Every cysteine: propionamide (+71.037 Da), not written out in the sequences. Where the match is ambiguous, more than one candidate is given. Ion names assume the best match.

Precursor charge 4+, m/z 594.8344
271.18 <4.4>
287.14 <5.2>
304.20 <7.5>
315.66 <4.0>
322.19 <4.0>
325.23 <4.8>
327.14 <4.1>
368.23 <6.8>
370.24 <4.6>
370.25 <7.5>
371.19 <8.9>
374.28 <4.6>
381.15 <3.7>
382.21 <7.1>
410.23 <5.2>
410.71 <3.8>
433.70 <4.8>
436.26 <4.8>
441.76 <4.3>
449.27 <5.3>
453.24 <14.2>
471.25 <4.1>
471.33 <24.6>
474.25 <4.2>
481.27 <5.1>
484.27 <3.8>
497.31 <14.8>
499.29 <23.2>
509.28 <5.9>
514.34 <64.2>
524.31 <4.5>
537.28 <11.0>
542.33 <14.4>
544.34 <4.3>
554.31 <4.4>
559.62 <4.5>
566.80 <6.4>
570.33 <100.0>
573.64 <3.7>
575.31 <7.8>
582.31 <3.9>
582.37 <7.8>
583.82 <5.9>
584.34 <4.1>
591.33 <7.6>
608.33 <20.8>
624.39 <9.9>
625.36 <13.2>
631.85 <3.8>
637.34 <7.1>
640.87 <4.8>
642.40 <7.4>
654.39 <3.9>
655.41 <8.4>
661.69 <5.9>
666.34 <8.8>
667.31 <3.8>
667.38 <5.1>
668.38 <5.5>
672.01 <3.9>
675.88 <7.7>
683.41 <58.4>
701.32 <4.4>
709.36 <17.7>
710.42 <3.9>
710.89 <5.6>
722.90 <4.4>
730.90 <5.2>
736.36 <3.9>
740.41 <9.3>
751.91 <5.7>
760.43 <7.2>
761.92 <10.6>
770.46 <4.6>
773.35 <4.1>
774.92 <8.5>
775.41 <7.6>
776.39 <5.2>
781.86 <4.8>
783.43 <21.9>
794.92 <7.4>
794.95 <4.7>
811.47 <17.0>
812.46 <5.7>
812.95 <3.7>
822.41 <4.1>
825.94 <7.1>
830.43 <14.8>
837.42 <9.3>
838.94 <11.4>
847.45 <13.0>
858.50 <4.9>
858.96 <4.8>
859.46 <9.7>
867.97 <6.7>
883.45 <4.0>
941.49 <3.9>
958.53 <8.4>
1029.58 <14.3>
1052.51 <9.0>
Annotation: y2 +R(+0.98)K 304.20; y4 +PL 514.34; y5 +Q 642.40; y6 +Q 770.46; y8 +TS 958.53; y9 +A 1029.58; y10²⁺ +H 583.82; y12²⁺ +AL 675.88; y14²⁺ +SQ 783.43; y15²⁺ +Q 847.45; b3 +KAA 271.18; b4 +V 370.24; b5 +E 499.29; b6 +A 570.33; b7 +L 683.41; b8 +Q 811.47; b15²⁺ 760.43; b17²⁺ +SQ 867.97; y4-NH3 497.31; y5-NH3 625.36; y10-NH3²⁺ 575.31; y11-NH3²⁺ 631.85; y12-NH3²⁺ 667.38; y13-H2O²⁺ 730.90; y14-NH3²⁺ 774.92; y15-NH3²⁺ 838.94; b5-H2O 481.27; b15-NH3²⁺ 751.91; b16-H2O²⁺ 794.92; b17-H2O²⁺ 858.96; b17-NH3²⁺ 859.46; a6 542.33; int(SQA) 287.14; int(ALH) 322.19; int(PLR(+0.98)) 368.23; int(AAVE) 371.19
Proposed peptide: KAAVEALQSQALHATSQQPLR(+0.98)K - 85%
Modifications: citrullination on R21
Molecular formula: C102H174N32O33
Precursor error: +6.9 ppm
Backbone bonds with an ion: 15 of 21
Species: Homo sapiens

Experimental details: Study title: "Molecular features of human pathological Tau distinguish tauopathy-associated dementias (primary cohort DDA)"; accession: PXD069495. This one is from Homo sapiens. Experimental condition: material: cerebral cortex; clinical group: Alzheimer disease; extract: sarkosyl-insoluble fraction. Protein cleavage by trypsin. The instrument in this experiment was timsTOF Pro.